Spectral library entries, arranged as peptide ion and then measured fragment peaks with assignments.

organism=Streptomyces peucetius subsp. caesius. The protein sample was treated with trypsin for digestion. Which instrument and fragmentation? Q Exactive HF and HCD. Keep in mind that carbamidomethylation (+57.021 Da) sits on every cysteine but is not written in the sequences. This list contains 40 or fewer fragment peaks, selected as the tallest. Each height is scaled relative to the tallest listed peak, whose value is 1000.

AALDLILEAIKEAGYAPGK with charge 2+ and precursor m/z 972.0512
143.082 ... 81 b2
147.113 ... 118 y1
204.134 ... 201 y2
211.143 ... 66
227.175 ... 59 LI internal
229.118 ... 78 LD internal
256.164 ... 94 b3
283.176 ... 77 y3-H2O
300.156 ... 161 ALD internal
301.187 ... 1000 y3
342.203 ... 121 LDL internal
371.193 ... 473 b4
372.231 ... 161 y4
413.240 ... 121 ALDL internal
439.255 ... 108
456.286 ... 142
466.266 ... 65 b5-H2O
484.277 ... 434 b5
549.266 ... 71
552.343 ... 68
569.362 ... 65 a6
592.308 ... 94 y6
597.362 ... 204 b6
620.305 ... 204
663.344 ... 102 y7
726.401 ... 64
733.390 ... 104
792.392 ... 101 y8
797.443 ... 90
804.423 ... 80
839.495 ... 81 b8
910.528 ... 121 b9
920.481 ... 127 y9
933.455 ... 71
1033.564 ... 117 y10
1046.543 ... 81
1104.603 ... 188 y11
1233.644 ... 179 y12
1346.734 ... 271 y13
1459.812 ... 111 y14
ID confidence: 99%